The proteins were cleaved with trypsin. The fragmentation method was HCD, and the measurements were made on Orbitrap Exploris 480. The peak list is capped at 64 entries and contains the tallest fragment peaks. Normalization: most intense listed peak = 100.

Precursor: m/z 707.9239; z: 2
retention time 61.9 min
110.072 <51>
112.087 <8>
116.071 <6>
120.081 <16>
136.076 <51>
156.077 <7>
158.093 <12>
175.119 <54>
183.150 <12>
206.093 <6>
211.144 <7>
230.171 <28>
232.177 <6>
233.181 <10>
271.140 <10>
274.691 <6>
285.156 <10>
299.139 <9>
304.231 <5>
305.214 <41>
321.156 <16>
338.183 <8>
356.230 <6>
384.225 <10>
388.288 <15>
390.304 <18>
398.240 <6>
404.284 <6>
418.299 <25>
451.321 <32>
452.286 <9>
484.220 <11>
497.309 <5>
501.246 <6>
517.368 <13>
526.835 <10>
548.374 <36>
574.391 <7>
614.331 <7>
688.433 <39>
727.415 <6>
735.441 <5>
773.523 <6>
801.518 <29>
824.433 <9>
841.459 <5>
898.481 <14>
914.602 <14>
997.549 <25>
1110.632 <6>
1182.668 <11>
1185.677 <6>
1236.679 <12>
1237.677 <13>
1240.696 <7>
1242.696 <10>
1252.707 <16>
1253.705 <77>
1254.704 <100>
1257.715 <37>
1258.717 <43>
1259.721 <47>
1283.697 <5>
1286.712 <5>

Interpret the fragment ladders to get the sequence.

The precursor appears at m/z 707.9239 with charge 2+; its neutral mass is 1413.833 Da.

y ions in order from the C-terminus, measured from water plus a proton (19.018):
y1 175.119: +156.101 = R
y2 338.183: +163.064 = Y
y3 501.246: +163.063 = Y
y4 614.331: +113.085 = L/I
y5 727.415: +113.084 = L/I
y6 841.459: +114.044 = N
y7 898.481: +57.022 = G
y8 997.549: +99.068 = V
Remainder from the last y ion to MH+: 417.29 = L/I with the terminal +304.21

b ions, from the N-terminus, starting at a proton (1.007):
b1 418.299: +417.292 = L/I with the terminal +304.21
b2 517.368: +99.069 = V
b3 574.391: +57.023 = G
b4 688.433: +114.042 = N
b5 801.518: +113.085 = L/I
b6 914.602: +113.084 = L/I
Beyond the last b ion, up to the whole peptide (MH+, less water): 482.23 = a gap, left open

Peptide: (tmtpro)-IVGNLLYYR | calculated mass: 1413.830 Da. The steps do not tell L from I, so the letters chosen there are not shown by the ladders.

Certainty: secure
Ions assigned: [(112.087, "immonium R-NH3"), (136.076, "immonium Y"), (158.093, "y1-NH3"), (175.119, "y1"), (271.140, "int VGN"), (285.156, "int GNL"), (305.214, "intact tag"), (321.156, "y2-NH3"), (338.183, "y2"), (384.225, "int VGNL"), (390.304, "a1"), (398.240, "int GNLL"), (418.299, "b1"), (484.220, "y3-NH3"), (501.246, "y3"), (517.368, "b2"), (574.391, "b3"), (614.331, "y4"), (688.433, "b4"), (727.415, "y5"), (773.523, "a5"), (801.518, "b5"), (824.433, "y6-NH3"), (841.459, "y6"), (898.481, "y7"), (914.602, "b6"), (997.549, "y8")]